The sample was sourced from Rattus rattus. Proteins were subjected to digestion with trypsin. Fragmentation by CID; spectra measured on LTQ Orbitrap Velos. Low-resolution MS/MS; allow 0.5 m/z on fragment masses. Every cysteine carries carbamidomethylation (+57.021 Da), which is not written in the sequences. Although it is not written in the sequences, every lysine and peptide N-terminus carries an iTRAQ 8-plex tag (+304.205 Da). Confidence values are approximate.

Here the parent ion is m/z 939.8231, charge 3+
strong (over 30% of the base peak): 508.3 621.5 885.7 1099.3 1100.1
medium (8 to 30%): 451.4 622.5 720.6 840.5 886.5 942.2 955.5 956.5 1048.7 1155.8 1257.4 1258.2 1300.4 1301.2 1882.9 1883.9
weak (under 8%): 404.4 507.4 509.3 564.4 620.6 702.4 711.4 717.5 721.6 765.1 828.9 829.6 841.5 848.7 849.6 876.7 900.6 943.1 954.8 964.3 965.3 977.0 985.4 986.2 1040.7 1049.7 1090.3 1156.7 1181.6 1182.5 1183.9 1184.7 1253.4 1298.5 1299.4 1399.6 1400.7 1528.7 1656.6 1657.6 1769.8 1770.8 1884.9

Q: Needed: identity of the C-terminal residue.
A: The residue is lysine (K).

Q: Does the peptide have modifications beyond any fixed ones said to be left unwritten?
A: Yes, report dioxidation on W8.

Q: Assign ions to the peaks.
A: b1 (404.4) | y1 (451.4) | y2 (508.3) | y2 M+1 (509.3) | b2 (564.4) | y3 (621.5) | y3 M+1 (622.5) | b3 (711.4) | y4 (720.6) | y4 M+1 (721.6) | b9(2+) (765.1) | b10(2+) (828.9) | b4 (840.5) | b4 M+1 (841.5) | y5 (848.7) | y5 M+1 (849.6) | b11(2+) (885.7) | b12(2+) (942.2) | b5 (955.5) | b5 M+1 (956.5) | b14-H2O(2+) (1040.7) | y7 (1048.7) | b15(2+) (1099.3) | b16(2+) (1155.8) | b7 (1181.6) | b7 M+1 (1182.5) | b8 (1399.6) | b8 M+1 (1400.7) | b9 (1528.7) | b11 (1769.8) | b11 M+1 (1770.8) | b12 (1882.9) | b12 M+1 (1883.9)

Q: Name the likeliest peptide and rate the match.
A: VCFEDPEW(diox)EQLISQVLGK - 0.90

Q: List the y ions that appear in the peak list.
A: y1, y2, y3, y4, y5 and y7.

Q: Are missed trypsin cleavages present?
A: None present.